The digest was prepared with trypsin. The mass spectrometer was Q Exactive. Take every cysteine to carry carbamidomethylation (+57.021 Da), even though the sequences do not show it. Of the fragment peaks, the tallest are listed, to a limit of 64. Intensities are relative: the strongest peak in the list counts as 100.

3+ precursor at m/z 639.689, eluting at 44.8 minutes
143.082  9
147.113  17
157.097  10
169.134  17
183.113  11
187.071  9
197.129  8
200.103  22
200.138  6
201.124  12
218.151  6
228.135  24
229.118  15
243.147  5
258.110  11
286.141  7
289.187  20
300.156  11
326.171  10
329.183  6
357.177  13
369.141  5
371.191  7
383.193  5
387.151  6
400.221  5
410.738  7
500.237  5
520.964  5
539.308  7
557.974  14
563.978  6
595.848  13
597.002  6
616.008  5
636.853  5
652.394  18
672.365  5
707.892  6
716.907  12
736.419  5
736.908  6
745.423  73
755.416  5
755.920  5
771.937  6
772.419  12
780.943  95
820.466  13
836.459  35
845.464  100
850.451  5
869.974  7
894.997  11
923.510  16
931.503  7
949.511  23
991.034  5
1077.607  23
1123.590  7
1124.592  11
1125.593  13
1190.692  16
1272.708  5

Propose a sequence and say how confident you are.
AGVEAGEILKEFRIDAAK, 0.99

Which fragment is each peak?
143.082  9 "int. AA"
147.113  17 "y1"
157.097  10 "int. GV"
169.134  17 "?"
183.113  11 "?"
187.071  9 "int. GE"
197.129  8 "?"
200.103  22 "?"
200.138  6 "a3"
201.124  12 "y2-17"
218.151  6 "y2"
228.135  24 "b3"
229.118  15 "int. VE"
243.147  5 "?"
258.110  11 "int. EAG"
286.141  7 "int. GVE"
289.187  20 "y3"
300.156  11 "int. VEA"
326.171  10 "?"
329.183  6 "a4"
357.177  13 "b4"
369.141  5 "?"
371.191  7 "int. AGEI"
383.193  5 "?"
387.151  6 "int. EAGE"
400.221  5 "?"
410.738  7 "y7(2+)"
500.237  5 "?"
520.964  5 "?"
539.308  7 "y9(2+)"
557.974  14 "?"
563.978  6 "y15(3+)"
595.848  13 "y10(2+)"
597.002  6 "y16(3+)"
616.008  5 "y17(3+)"
636.853  5 "?"
652.394  18 "y11(2+)"
672.365  5 "?"
707.892  6 "?"
716.907  12 "y12(2+)"
736.419  5 "y13-18(2+)"
736.908  6 "y13-17(2+)"
745.423  73 "y13(2+)"
755.416  5 "?"
755.920  5 "?"
771.937  6 "y14-18(2+)"
772.419  12 "?"
780.943  95 "y14(2+)"
820.466  13 "y7"
836.459  35 "y15-18(2+)"
845.464  100 "y15(2+)"
850.451  5 "b16(2+)"
869.974  7 "?"
894.997  11 "y16(2+)"
923.510  16 "y17(2+)"
931.503  7 "y8-18"
949.511  23 "y8"
991.034  5 "?"
1077.607  23 "y9"
1123.590  7 "?"
1124.592  11 "?"
1125.593  13 "?"
1190.692  16 "y10"
1272.708  5 "?"